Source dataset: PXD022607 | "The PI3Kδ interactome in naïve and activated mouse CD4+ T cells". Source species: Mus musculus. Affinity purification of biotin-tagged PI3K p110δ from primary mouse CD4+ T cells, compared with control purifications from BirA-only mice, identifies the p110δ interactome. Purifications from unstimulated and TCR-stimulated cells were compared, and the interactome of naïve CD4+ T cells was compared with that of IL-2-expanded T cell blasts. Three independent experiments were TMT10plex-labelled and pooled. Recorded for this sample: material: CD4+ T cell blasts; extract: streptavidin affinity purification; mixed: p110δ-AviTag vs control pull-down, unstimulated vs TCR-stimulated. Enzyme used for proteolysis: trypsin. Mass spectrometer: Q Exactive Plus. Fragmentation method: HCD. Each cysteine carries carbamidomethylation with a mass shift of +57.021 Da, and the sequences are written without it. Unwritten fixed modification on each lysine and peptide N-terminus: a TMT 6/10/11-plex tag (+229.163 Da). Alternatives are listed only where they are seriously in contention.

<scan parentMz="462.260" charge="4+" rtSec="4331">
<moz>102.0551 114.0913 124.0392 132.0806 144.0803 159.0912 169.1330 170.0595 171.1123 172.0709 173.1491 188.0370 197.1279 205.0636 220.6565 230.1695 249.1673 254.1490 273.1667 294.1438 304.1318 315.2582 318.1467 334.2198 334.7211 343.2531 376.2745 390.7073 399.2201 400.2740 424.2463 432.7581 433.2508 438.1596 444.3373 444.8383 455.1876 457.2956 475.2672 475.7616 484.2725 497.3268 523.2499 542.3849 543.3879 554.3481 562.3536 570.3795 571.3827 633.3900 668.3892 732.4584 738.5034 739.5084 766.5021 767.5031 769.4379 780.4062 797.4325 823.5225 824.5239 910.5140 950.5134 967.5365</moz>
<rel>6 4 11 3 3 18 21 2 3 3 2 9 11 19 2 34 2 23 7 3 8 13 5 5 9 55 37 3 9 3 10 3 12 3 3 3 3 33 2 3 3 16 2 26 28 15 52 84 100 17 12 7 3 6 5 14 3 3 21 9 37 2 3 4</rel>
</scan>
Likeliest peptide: LPGGNEIGM[+15.9949]VAWK (near certain)
Molecular formula: C78[13C]8H138N18[15N]2O22S | Calculated monoisotopic mass: 1845.0224 Da | Backbone bonds with an ion: 11 of 12 | Protein: Acetyl-CoA carboxylase 1 (Acaca, Q5SWU9) | Protein positions: 1650-1662 | Taxon: Mus musculus | Residues the ladder does not order: P2-G3
Fragment matches:
imm E	102.06
imm W	159.09
cleaved tag	230.17
y2-NH3 2+	273.17
int GM[+15.9949]V	304.13
a1	315.26
int IGM[+15.9949]	318.15
b1	343.25
y1	376.27
int PGGNE	455.19
b3	497.33
b4	554.35
y2	562.35
y3	633.39
b5	668.39
y4	732.46
a6	769.44
b6-NH3	780.41
b6	797.43
b7	910.51
b8-NH3	950.51
b8	967.54